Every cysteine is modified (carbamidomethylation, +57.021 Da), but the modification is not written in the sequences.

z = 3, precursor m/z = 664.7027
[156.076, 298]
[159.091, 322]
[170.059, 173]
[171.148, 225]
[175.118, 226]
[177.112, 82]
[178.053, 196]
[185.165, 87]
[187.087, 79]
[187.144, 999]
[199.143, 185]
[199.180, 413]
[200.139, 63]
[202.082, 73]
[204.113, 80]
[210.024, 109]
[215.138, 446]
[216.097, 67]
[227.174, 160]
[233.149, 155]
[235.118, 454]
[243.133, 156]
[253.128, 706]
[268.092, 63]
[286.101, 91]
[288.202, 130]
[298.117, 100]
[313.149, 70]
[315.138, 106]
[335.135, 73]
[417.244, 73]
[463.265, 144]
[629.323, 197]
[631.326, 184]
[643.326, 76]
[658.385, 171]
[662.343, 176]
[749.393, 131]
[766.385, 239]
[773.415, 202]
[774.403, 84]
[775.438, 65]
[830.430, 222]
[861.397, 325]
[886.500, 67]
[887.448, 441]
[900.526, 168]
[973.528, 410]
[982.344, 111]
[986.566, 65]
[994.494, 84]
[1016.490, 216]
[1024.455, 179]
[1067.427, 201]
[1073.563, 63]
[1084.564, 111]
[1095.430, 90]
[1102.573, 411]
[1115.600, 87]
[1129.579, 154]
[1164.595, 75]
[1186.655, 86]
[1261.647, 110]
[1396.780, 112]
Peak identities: 156.076 y1; 253.128 y2; 463.265 y4; 900.526 y8; 215.138 b2; 235.118 y2-H2O; 187.144 a2; 313.149 internal PSQ
Leading candidate: TLEPSQVSLHPQVLPLPH, probability 70%
Measured neutral mass: 1991.086 Da

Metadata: The sample originates from Mus musculus. Sample details: strain: C57BL/6J; material: testis; time: 8 weeks of age; extract: calmodulin immunoprecipitation eluate. Proteins were proteolysed with trypsin. The peptides were measured on Q Exactive HF. Processing: isotope clusters collapsed and converted to charge 1; other peaks left as measured.